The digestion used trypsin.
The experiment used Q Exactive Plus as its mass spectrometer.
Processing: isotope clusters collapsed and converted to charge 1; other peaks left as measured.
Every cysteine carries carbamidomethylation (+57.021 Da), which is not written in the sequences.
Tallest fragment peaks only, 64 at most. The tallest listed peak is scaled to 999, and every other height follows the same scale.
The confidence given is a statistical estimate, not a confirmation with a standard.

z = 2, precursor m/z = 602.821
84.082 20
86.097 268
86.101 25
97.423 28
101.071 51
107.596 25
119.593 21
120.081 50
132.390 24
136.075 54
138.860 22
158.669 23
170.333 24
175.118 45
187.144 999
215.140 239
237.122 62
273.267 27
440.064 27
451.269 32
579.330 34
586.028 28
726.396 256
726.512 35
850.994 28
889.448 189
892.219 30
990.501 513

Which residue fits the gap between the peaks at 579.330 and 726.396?
The match is phenylalanine (F): gap 147.066, residue mass 147.068.

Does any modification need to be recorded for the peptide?
No modifications to list.

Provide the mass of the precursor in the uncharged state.
Neutral mass = 2 × (m/z − 1.00728) = 1203.627 Da.

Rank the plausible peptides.
TLTYFQLYR, near certain, 99%

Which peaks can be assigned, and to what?
ion	m/z
a2	187.144
y7	990.501
L/I immonium	86.097
y5	726.396
b2	215.140
y6	889.448
Y immonium	136.075
Q immonium	101.071
F immonium	120.081
y1	175.118
y4	579.330
y3	451.269

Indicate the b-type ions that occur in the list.
b2.

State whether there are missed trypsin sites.
None.

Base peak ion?
Assignment for m/z 187.144: a2, i.e. the first 2 residues (TL), charge 1+, minus CO.